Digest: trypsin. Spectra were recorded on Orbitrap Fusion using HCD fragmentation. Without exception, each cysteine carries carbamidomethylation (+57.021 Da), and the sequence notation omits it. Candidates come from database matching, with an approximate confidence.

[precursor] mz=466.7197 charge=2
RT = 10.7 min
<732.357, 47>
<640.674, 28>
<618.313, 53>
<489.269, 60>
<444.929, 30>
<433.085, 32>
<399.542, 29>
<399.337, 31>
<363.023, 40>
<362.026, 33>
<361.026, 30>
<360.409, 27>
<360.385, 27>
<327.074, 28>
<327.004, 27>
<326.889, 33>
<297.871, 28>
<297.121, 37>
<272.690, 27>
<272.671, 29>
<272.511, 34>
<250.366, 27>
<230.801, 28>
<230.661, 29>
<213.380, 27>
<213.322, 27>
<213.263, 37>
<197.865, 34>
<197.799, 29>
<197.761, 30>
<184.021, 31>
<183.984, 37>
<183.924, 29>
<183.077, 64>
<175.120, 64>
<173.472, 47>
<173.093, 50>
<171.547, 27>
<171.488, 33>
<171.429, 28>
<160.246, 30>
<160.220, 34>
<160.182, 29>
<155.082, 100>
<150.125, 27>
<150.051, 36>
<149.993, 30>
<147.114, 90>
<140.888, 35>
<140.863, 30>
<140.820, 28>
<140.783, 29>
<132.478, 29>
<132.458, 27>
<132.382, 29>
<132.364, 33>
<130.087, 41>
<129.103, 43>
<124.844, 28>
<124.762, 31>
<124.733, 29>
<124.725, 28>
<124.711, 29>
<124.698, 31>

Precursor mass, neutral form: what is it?
Neutral mass = 2 × (m/z − 1.00728) = 931.425 Da.

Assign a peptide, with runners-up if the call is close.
{"EANEDNIK": 0.98}

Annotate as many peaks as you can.
y1: 147.11
y4: 489.27
y5: 618.31
y6: 732.36
y1-H2O: 129.10
y1-NH3: 130.09
b2-H2O: 183.08
b3-H2O: 297.12
a2: 173.09

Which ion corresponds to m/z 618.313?
Peak m/z 618.313 -> y5: the last 5 residues (EDNIK), charge 1+.

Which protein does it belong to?
Similar to NADH oxidase (kustd1906, Q1PZY3, Kuenenia stuttgartiensis), residues 471 to 478; number of other genes with the same peptide: 2.